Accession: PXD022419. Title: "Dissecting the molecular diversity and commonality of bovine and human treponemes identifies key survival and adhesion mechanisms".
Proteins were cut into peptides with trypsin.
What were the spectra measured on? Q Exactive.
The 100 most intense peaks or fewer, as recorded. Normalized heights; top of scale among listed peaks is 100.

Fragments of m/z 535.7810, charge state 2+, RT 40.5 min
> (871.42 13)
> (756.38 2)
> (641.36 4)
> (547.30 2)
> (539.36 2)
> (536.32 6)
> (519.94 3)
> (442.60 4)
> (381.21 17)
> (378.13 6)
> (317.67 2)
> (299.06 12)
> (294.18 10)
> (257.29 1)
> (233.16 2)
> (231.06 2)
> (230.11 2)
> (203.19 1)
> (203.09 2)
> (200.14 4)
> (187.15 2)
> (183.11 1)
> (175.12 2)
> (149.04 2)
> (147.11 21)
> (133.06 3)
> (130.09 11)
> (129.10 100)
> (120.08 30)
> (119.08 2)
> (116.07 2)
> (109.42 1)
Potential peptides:
1. AKDDFISFK: 99%
Mods: none
Formula: C50H75N11O15
Mass error: +2.8 ppm
Explained intensity: 81%
Backbone bonds with an ion: 6 of 8
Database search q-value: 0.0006
Protein: Lipoprotein (HMPREF9195_00358, A0AA87NT64)
Measured neutral mass: 1069.547 Da
Residues the ladder does not order: A1-K2, F5-I6
Fragment assignments: immonium F at 120.08; y(1)-H2O at 129.10; y(1)-NH3 at 130.09; y(1) at 147.11; b(2)-NH3 at 183.11; b(2) at 200.14; internal DD at 231.06; y(2) at 294.18; internal DDF at 378.13; y(3) at 381.21; y(5) at 641.36; y(6) at 756.38; y(7) at 871.42